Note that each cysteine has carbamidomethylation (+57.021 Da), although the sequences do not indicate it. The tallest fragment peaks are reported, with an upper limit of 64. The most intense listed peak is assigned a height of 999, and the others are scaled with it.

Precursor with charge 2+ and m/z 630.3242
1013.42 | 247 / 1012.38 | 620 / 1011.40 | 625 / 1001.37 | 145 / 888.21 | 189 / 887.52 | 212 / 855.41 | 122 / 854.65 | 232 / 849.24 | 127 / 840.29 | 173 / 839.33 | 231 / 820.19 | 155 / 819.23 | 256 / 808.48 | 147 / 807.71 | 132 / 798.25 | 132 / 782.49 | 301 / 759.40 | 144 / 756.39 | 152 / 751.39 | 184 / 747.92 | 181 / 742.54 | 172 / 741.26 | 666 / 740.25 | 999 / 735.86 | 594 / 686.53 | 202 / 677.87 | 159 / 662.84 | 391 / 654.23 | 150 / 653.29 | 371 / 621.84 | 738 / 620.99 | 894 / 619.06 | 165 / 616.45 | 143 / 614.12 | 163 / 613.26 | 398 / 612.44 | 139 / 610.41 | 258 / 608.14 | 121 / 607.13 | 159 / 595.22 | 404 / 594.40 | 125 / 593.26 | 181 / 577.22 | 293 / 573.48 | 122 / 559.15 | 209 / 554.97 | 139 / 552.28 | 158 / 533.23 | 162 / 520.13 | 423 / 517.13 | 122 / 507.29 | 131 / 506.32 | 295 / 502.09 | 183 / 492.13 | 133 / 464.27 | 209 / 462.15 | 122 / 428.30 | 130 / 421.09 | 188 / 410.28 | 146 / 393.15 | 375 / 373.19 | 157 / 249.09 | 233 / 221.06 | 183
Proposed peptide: FTGDVSFLFAR, probability 99%
Elemental formula: C60H86N14O16 | Explained intensity: 33% | Stretches of unproven order: F1-T2, G3-D4, F7-L8, F9-R11
Peak labels: 221.06: a2, 249.09: b2, 393.15: y3, 421.09: b4, 502.09: b5-H2O, 506.32: y4 or y9++, 520.13: b5, 607.13: b6, 620.99: precursor-H2O++, 653.29: y5, 654.23: y5 isotope, 740.25: y6, 839.33: y7, 849.24: b8-H2O, 1011.40: y9

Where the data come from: Proteolysis: trypsin. MS/MS fragmentation: CID. Fragments were measured at unit resolution, so match them within 0.5 m/z.